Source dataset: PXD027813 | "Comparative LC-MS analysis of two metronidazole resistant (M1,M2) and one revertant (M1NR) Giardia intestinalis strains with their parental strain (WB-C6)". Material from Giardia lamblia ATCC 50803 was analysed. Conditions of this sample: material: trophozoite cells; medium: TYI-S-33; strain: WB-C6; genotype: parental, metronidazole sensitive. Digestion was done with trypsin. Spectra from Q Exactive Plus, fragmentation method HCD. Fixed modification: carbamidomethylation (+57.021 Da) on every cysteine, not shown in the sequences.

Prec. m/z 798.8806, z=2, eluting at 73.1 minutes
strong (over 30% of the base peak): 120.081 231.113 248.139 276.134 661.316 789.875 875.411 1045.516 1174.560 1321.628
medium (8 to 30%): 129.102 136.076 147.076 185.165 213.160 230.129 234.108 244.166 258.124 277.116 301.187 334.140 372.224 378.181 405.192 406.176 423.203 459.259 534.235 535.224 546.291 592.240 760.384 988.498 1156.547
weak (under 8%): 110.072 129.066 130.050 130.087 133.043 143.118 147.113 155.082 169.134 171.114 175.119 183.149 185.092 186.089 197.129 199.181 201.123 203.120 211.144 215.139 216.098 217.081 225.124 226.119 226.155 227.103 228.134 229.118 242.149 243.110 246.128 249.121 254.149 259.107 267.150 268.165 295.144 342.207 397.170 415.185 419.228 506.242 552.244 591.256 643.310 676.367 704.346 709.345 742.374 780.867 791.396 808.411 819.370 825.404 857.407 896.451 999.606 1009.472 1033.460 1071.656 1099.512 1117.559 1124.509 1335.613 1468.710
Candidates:
1. QFFEGIDVDSSAGPK, probability 0.99
Modifications: none; Formula: C71H105N17O25; Monoisotopic mass: 1595.7468 Da; Share of listed intensity explained: 77%; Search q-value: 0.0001; Organism: Giardia intestinalis; Order not shown by the fragments: Q1-F2
What each peak is:
147.11 y1
244.17 y2
301.19 y3
372.22 y4
459.26 y5
546.29 y6
661.32 y7
760.38 y8
875.41 y9
988.50 y10
1045.52 y11
1174.56 y12
1321.63 y13
276.13 b2
423.20 b3
552.24 b4
129.10 y1-H2O
130.09 y1-NH3
226.16 y2-H2O
643.31 y7-H2O
742.37 y8-H2O
857.41 y9-H2O
1156.55 y12-H2O
258.12 b2-H2O
259.11 b2-NH3
405.19 b3-H2O
406.18 b3-NH3
534.24 b4-H2O
535.22 b4-NH3
591.26 b5-H2O
592.24 b5-NH3
704.35 b6-H2O
819.37 b7-H2O
1033.46 b9-H2O
248.14 a2
789.88 p-H2O++
129.07 int. AG
143.12 int. GI-CO
155.08 int. GP
171.11 int. GI
201.12 int. ID-CO
216.10 int. SAG
226.12 int. AGP
229.12 int. ID
249.12 int. FE-CO
267.15 int. FF-CO
277.12 int. FE
295.14 int. FF
334.14 int. FEG
415.19 int. EGID
120.08 imm(F)